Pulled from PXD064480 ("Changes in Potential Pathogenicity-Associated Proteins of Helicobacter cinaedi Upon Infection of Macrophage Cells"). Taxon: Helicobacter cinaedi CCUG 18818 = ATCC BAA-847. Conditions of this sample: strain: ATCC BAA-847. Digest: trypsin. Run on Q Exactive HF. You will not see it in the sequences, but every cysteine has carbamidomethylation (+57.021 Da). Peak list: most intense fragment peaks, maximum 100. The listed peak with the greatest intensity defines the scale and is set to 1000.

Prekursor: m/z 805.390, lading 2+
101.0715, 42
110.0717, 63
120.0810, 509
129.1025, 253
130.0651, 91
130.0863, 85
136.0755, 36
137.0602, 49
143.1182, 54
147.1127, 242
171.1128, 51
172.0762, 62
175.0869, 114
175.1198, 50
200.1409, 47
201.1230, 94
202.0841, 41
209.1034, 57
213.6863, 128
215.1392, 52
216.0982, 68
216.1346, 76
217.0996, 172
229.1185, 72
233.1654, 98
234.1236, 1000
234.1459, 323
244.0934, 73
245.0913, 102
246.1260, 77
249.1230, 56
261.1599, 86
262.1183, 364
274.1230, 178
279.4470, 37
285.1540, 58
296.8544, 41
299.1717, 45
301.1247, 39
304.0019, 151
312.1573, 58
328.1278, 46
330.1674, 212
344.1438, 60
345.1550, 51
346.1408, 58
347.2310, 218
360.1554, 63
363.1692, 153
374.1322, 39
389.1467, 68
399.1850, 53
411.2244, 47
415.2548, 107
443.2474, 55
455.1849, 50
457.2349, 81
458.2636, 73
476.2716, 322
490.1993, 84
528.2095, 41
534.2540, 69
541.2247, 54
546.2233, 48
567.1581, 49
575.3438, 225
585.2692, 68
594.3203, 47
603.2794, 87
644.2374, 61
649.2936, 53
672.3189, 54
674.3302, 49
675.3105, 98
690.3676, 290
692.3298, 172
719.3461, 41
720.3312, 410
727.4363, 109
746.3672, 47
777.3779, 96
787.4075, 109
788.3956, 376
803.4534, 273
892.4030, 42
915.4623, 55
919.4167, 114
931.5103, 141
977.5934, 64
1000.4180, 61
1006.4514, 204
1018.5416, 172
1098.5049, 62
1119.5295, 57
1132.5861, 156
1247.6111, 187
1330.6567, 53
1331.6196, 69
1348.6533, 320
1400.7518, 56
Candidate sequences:
  NFTDNSQLDVEISK (confidence 99%)
PTMs: none | Molecular formula: C68H108N18O27 | Share of listed intensity explained: 54% | Bond coverage: 12 of 13 | Source protein: Alkanesulfonate monooxygenase (HCBAA847_2293, A0AAI8QI79) | Location: 268-281 | Species: Helicobacter cinaedi | Precursor neutral mass: 1608.765 Da | Order not shown by the fragments: N1-F2
Fragment matches:
  147.1127 y_1+
  234.1459 y_2+
  347.2310 y_3+
  476.2716 y_4+
  575.3438 y_5+
  690.3676 y_6+
  803.4534 y_7+
  931.5103 y_8+
  1018.5416 y_9+
  1132.5861 y_10+
  1247.6111 y_11+
  1348.6533 y_12+
  262.1183 b_2+
  363.1692 b_3+
  129.1025 y_1-H2O+
  130.0863 y_1-NH3+
  216.1346 y_2-H2O+
  458.2636 y_4-H2O+
  1330.6567 y_12-H2O+
  1331.6196 y_12-NH3+
  245.0913 b_2-NH3+
  345.1550 b_3-H2O+
  346.1408 b_3-NH3+
  234.1236 a_2+
  201.1230 IS internal
  202.0841 NS internal
  216.0982 SQ internal
  229.1185 LD internal
  249.1230 FT internal
  312.1573 EIS-H2O internal
  330.1674 EIS internal
  344.1438 DVE internal
  101.0715 imm. Q
  120.0810 imm. F